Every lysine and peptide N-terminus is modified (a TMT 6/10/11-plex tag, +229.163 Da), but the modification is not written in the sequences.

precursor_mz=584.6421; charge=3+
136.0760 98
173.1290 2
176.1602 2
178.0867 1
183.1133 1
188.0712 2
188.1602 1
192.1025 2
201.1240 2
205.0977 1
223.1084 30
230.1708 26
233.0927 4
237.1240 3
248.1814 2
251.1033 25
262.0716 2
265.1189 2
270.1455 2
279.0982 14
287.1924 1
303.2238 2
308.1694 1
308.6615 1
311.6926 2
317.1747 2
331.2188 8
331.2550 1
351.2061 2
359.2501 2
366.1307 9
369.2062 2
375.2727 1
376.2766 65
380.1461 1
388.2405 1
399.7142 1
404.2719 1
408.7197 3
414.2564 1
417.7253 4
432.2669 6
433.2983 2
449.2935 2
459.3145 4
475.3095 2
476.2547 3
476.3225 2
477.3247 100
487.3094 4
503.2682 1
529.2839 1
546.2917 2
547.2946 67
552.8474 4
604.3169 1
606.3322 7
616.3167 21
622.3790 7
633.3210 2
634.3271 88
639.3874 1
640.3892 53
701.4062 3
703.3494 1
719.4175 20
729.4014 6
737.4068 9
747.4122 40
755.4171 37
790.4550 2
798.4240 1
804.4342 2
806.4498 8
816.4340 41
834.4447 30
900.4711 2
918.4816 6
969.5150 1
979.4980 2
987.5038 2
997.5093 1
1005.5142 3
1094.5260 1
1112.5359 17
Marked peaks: 376.2766 y1; 477.3247 y2; 640.3892 y3; 755.4171 y4; 918.4816 y5; 1005.5142 y6; 331.2188 b1; 432.2669 b2; 547.2946 b3; 634.3271 b4; 747.4122 b5; 834.4447 b6; 997.5093 b7; 1112.5359 b8; 359.2501 y1-NH3; 459.3145 y2-H2O; 622.3790 y3-H2O; 311.6926 y3-H2O 2+; 737.4068 y4-H2O; 369.2062 y4-H2O 2+; 900.4711 y5-H2O; 987.5038 y6-H2O; 414.2564 b2-H2O; 529.2839 b3-H2O; 616.3167 b4-H2O; 729.4014 b5-H2O; 816.4340 b6-H2O; 979.4980 b7-H2O; 1094.5260 b8-H2O; 303.2238 a1; 404.2719 a2; 606.3322 a4; 719.4175 a5; 806.4498 a6; 969.5150 a7; 173.1290 int. SL-CO; 183.1133 int. SL-H2O; 201.1240 int. SL; 223.1084 int. SY-CO; 233.0927 int. SY-H2O; 237.1240 int. YT-CO; 251.1033 int. SY; 265.1189 int. YT; 279.0982 int. YD; 366.1307 int. SYD; 380.1461 int. DYT; 136.0760 imm. Y; 230.1708 tag ion
Likeliest peptide: TTDSLSYDYTK
Certainty: very high, 99%
Could also be: nothing close
Molecular formula: C72[13C]8H124N14[15N]2O27
Precursor error: +0.8 ppm
Share of listed intensity explained: 93%
Bonds covered: 10 of 10
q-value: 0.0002
Residues the ladder does not order: none

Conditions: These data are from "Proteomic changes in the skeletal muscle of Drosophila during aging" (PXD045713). Species of origin: Drosophila melanogaster. Experimental condition: run type: fraction series; strain: w1118; material: thorax (skeletal muscle), male; mixed conditions: age 1 week and 8 weeks; fraction: 13. Protease used: trypsin. Run on Orbitrap Fusion, fragmented with HCD.